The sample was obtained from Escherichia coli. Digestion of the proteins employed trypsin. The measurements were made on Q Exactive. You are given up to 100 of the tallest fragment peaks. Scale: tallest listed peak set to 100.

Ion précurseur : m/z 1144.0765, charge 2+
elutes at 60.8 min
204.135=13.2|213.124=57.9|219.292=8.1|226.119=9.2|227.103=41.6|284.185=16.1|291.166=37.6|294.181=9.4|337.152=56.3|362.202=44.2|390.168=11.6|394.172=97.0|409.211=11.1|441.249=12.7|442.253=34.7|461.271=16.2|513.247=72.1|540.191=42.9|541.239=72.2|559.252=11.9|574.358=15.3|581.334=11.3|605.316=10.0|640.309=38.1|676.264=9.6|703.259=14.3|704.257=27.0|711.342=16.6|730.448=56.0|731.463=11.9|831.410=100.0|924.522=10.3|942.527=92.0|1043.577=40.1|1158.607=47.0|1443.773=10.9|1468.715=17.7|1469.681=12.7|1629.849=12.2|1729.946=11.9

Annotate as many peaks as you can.
204.14: y2
291.17: y3
362.20: y4
461.27: y5
574.36: y6
730.45: y8
942.53: y10
1043.58: y11
1158.61: y12
1443.77: y15
1629.85: y17
227.10: b2
559.25: b5
924.52: y10-18
337.15: b3-18
394.17: b4-18
541.24: b5-18
640.31: b6-18
711.34: b7-18
226.12: int PQ
581.33: int PN[Deamidated]GVLV

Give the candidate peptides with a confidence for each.
1) EPQGFVADATIN[Deamidated]TPN[Deamidated]GVLVASGK: very strong

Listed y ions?
y2, y3, y4, y5, y6, y8, y10, y11, y12, y15 and y17.

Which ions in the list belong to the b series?
b2 and b5.

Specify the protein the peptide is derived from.
Ribosome-associated factor Y (yfiA, P0AD51), residues 44 to 66.